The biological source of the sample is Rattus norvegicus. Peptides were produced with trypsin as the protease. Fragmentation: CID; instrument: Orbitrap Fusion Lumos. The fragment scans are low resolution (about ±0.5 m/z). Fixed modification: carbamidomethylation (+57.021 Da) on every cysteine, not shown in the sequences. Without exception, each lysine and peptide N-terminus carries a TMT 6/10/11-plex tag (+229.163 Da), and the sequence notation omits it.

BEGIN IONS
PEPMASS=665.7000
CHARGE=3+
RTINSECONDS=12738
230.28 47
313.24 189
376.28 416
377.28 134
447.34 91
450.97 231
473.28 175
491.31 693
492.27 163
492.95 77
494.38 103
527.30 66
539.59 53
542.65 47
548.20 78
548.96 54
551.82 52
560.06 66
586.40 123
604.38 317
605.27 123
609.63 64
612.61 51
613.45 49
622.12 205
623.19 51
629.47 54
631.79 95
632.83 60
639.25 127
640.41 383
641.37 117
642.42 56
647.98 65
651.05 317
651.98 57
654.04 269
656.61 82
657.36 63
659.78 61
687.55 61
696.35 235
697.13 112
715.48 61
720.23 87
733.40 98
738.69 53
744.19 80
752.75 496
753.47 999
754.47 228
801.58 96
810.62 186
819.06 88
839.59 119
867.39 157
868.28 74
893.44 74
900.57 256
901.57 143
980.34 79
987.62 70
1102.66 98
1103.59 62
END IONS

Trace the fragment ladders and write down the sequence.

Converting the precursor at m/z 665.7000 (3+) to neutral mass gives 1994.078 Da.

y ladder, starting at 19.018 for water plus a proton, read from the C-terminus:
y1 376.28: +357.26 = K(+229.16)
y2 491.31: +115.03 = D
y3 604.38: +113.07 = L/I
y4 733.40: +129.02 = E
y5 893.44: +160.04 = C(+57.02)
Last y -> MH+ (whole peptide): 1101.65 = residues left unassigned

b series, reading in from the N-terminus, initial value a proton (1.007):
b? 527.30: +526.29 = possibly C(+57.02) + H, after taking off the terminal +229.16
b? 640.41: +113.11 = L/I
b? 753.47: +113.06 = L/I
b? 900.57: +147.10 = F
b? 987.62: +87.05 = S
b? 1102.66: +115.04 = D

These steps get as far as [526.29]LLFSDCELDK, leaving the gaps open. Mass does not tell L from I, so L stands for either.

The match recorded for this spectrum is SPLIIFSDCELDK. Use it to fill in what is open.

526.29 Da is [+229.1629]-SPL, whose residues add up to 526.332.
Calculated mass 1994.080 Da; observed 1994.078 Da.

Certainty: very high
Ion assignments:
m/z 376.28: y1
m/z 491.31: y2
m/z 604.38: y3
m/z 733.40: y4
m/z 893.44: y5
m/z 447.34: y5 2+
m/z 548.20: y7 2+
m/z 622.12: y8 2+
m/z 527.30: b3
m/z 640.41: b4
m/z 753.47: b5
m/z 900.57: b6
m/z 450.97: b6 2+
m/z 987.62: b7
m/z 494.38: b7 2+
m/z 1102.66: b8
m/z 551.82: b8 2+
m/z 631.79: b9 2+
m/z 696.35: b10 2+
m/z 752.75: b11 2+
m/z 810.62: b12 2+
m/z 473.28: y2-H2O
m/z 586.40: y3-H2O
m/z 715.48: y4-H2O
m/z 801.58: b12-H2O 2+
m/z 377.28: y1 isotope
m/z 492.27: y2 isotope
m/z 605.27: y3 isotope
m/z 641.37: b4 isotope
m/z 754.47: b5 isotope
m/z 901.57: b6 isotope
m/z 1103.59: b8 isotope